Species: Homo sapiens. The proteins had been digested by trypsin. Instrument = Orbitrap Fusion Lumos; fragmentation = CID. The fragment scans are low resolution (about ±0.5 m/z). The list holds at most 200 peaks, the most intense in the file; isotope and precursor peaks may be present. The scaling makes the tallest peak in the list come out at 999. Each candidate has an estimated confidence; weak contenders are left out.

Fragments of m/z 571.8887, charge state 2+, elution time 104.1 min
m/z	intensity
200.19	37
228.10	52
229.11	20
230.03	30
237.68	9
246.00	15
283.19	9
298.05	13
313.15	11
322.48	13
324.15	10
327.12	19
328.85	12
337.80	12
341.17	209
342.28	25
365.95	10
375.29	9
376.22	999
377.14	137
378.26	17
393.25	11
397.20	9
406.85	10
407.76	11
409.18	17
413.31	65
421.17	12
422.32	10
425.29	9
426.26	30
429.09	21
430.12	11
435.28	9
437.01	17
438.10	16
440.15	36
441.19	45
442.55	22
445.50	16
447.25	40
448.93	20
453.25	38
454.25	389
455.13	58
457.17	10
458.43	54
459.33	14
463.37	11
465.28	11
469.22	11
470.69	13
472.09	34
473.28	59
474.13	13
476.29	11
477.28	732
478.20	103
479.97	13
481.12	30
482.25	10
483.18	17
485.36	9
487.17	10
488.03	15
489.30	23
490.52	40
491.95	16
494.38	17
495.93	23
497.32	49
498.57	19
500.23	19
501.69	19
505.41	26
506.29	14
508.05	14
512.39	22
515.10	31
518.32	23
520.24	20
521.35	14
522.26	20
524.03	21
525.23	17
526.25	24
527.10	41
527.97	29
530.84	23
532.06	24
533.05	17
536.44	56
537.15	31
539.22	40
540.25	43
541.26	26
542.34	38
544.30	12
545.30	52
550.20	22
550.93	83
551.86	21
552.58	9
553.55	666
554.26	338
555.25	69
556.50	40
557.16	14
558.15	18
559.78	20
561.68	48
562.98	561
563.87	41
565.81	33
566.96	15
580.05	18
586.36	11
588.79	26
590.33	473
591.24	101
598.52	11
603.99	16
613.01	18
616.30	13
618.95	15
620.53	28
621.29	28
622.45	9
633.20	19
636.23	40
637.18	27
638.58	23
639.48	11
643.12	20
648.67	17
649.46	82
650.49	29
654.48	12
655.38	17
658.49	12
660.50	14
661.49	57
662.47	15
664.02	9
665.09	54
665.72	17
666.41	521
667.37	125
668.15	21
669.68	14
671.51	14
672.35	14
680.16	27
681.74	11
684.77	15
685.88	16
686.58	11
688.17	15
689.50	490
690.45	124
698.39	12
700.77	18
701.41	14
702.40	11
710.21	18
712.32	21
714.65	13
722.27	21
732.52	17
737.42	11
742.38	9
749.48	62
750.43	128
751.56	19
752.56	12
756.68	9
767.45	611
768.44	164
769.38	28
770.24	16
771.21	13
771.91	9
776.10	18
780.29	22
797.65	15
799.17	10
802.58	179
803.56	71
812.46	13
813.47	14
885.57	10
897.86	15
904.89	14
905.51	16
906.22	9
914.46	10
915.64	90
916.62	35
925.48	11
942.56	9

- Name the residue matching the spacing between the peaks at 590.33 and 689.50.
  That is a gap of 99.17, so it matches valine (V) (residue mass 99.07).

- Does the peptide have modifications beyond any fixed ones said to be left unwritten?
  Yep: a TMT 6/10/11-plex tag on K8.

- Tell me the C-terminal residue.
  Lysine (K)

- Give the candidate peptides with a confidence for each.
  NILIVLTK(+229.16)
Confidence: high

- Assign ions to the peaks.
  - y1, 376.22
- y2, 477.28
- b7, 767.45
- prec-18(2+), 562.98
- b6, 666.41
- y4, 689.50
- y3, 590.33
- b4, 454.25
- b3, 341.17
- y5, 802.58
- b7 M+1, 768.44
- y1 M+1, 377.14
- b7-17, 750.43
- b6 M+1, 667.37
- y4 M+1, 690.45
- y2 M+1, 478.20
- y3 M+1, 591.24
- y6, 915.64
- b6-17, 649.46
- y5 M+1, 803.56
- b7-18, 749.48
- b4 M+1, 455.13
- b2, 228.10
- a2, 200.19
- y6 M+1, 916.62
- b6-17 M+1, 650.49
- b7-17 M+1, 751.56